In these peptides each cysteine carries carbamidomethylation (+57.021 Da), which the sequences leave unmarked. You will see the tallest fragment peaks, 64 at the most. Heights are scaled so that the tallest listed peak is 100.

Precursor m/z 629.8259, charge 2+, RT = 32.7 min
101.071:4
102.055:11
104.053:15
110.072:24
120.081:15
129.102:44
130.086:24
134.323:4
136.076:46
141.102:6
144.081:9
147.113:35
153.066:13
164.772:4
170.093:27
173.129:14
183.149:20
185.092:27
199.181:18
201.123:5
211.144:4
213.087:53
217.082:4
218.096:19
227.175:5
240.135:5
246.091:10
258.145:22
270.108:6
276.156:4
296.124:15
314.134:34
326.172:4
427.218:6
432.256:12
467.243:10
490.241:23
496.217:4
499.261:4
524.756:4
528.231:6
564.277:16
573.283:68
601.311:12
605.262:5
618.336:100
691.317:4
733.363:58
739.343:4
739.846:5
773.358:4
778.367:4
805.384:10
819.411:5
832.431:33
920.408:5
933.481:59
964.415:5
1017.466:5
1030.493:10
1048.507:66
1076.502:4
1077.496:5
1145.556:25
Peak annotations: 618.336 y4; 573.283 y9^2; 1048.507 y8; 933.481 y7; 733.363 y5; 213.087 int PD; 129.102 y1-18; 147.113 y1; 314.134 int PDT; 832.431 y6; 185.092 int PD-28; 1145.556 y9; 130.086 y1-17; 258.145 y2-18; 183.149 a2; 564.277 y9-18^2; 296.124 int PDT-18; 173.129 int TV-28; 432.256 y3; 601.311 y4-17; 102.055 E immonium; 1030.493 y8-18; 467.243 y7^2; 528.231 int PDTVD; 427.218 b4; 201.123 int TV; 276.156 y2; 326.172 b3; 211.144 b2; 524.756 y8^2; 217.082 int DT
Top candidate: LPDTVDWREK [near certain, 99%]
Mods: none
Elemental formula: C56H87N15O18
Calculated monoisotopic mass: 1257.6354 Da
Precursor mass error: +1.5 ppm
Share of listed intensity explained: 71%
Protein: Cathepsin S (Ctss, O70370)
Protein positions: 123-132
Stretches of unproven order: none

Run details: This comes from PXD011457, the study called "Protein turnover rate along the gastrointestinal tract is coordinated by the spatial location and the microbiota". Material from Mus musculus was analysed. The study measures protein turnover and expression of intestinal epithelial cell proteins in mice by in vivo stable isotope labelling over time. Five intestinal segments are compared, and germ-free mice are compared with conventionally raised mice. Sample details: fraction: SAX fraction pH 3. Proteolysis was carried out with trypsin. Ion dissociation was performed by HCD.